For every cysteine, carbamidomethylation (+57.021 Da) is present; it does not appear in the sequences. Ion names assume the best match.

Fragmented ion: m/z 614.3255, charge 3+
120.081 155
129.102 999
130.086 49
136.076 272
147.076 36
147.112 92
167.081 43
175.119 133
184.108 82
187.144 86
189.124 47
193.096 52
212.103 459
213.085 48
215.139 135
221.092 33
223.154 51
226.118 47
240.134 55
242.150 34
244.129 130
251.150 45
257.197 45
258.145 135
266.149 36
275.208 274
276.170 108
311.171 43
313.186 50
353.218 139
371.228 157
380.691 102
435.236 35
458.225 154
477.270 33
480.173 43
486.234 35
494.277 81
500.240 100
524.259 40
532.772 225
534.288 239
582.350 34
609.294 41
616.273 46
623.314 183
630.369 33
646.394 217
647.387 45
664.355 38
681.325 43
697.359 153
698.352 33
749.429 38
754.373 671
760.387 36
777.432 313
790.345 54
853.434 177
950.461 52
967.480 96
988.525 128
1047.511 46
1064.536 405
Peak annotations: y1 +K at 147.112 | y2 +K at 275.208 | y4 +SD at 477.270 | y5 +G at 534.288 | y6 +Y at 697.359 | y7 +G at 754.373 | y8 +V at 853.434 | y9 +N at 967.480 | y10 +P at 1064.536 | y10^2+ at 532.772 | b2 +FK at 276.170 | b6 at 646.394 | b7 +M at 777.432 | b9 +PN at 988.525 | y1-H2O at 129.102 | y1-NH3 at 130.086 | y2-H2O at 257.197 | y9-NH3 at 950.461 | y10-NH3 at 1047.511 | y10-NH3^2+ at 524.259 | internal-PN-CO at 184.108 | internal-TL-CO at 187.144 | internal-GY-CO at 193.096 | internal-PN at 212.103 | internal-TL at 215.139 | internal-GY at 221.092 | internal-GVT-H2O at 240.134 | internal-DK at 244.129 | internal-GVT at 258.145 | internal-PNV at 311.171 | internal-GVTL at 371.228 | F immonium at 120.081 | Y immonium at 136.076
Possible identities:
  FKGVTLMPNVGYGSDKK, probability 99%
Mass error: -0.3 ppm; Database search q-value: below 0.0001; Measured neutral mass: 1839.955 Da; Order taken from the database: F1-K2, G3-L6, S14-D15

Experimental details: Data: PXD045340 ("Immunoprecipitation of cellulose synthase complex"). Sample: Arabidopsis thaliana. Recorded for this sample: material: seedlings; genotype: expressing LTi6b-GFP; treatment: control bait LTi6b-GFP; time: 10 days old; extract: GFP-Trap immunoprecipitation, on-bead trypsin digest. Enzymatic digestion was performed using trypsin. Spectra were recorded on Q Exactive using HCD fragmentation.